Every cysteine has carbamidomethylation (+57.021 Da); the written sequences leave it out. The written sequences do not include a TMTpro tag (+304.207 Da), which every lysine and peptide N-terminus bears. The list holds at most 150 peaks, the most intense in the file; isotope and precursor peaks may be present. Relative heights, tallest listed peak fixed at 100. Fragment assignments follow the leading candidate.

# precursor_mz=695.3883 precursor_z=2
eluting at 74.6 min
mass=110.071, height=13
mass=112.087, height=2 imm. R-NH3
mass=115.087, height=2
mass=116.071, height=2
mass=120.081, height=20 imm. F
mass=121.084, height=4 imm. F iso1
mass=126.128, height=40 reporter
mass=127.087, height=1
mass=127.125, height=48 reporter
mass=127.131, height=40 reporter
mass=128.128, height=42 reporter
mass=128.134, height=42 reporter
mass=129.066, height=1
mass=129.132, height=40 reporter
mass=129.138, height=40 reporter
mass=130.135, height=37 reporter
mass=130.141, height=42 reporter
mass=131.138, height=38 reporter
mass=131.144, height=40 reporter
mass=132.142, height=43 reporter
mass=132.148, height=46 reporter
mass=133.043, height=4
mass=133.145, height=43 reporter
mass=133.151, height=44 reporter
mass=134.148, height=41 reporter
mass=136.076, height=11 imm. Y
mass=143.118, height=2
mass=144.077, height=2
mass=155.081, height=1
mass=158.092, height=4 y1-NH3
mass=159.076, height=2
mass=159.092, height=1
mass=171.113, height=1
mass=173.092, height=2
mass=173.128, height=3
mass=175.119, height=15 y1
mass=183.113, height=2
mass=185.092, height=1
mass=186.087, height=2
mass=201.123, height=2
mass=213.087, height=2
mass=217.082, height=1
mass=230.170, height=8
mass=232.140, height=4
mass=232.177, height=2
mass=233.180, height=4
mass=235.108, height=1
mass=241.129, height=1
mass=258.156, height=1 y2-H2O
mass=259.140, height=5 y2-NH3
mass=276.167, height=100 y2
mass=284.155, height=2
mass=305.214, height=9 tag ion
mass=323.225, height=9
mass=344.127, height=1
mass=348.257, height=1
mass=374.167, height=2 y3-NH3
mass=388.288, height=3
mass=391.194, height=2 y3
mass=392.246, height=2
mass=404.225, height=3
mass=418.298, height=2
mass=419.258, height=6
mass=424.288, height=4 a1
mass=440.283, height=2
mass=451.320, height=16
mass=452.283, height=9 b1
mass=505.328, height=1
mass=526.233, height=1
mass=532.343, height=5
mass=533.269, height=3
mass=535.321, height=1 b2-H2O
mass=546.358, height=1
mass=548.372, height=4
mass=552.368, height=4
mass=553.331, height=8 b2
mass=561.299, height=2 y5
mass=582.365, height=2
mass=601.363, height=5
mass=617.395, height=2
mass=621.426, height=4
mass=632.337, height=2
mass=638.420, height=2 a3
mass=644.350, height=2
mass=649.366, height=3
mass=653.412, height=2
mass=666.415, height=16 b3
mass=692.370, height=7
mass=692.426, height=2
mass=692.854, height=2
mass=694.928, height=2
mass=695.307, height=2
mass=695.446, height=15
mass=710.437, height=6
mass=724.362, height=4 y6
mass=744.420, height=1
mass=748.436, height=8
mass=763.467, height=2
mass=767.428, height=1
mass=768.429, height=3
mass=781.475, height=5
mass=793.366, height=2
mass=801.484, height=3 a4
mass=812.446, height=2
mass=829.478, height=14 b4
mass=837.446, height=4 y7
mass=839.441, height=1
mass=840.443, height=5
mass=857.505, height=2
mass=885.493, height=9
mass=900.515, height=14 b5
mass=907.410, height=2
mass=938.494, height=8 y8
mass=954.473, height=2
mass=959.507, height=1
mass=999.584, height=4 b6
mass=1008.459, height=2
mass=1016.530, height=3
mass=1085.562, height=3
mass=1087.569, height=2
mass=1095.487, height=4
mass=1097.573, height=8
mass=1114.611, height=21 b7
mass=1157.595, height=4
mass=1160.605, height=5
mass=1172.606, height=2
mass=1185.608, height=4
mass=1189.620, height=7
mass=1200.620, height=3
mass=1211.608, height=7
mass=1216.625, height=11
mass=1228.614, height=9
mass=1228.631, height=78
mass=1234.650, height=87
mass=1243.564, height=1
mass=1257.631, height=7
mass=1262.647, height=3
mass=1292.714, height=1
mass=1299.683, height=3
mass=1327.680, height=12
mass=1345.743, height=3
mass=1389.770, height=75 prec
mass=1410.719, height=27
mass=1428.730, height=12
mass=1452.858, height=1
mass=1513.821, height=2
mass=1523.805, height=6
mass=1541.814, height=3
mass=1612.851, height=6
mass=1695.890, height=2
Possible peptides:
1) FTLYAVDTR (almost certain, 99%)
Mods: only the fixed ones | Molecular formula: C58[13C]7H101N13[15N]2O18 | Precursor mass error: -0.3 ppm | Cleavages seen: 8 of 8 | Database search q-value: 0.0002 | Precursor neutral mass: 1388.762 Da | Order not fixed by the main ion series: none

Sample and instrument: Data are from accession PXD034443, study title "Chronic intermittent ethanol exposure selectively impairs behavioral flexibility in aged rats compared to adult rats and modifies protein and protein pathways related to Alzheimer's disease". Species sampled: Rattus norvegicus. The sample: material: hippocampus; time: young adult (8 weeks old at start); tmt mix: ethanol gavage and water gavage rats; fraction: 12. Cleavage enzyme: trypsin. Mass spectrometer used: Q Exactive HF.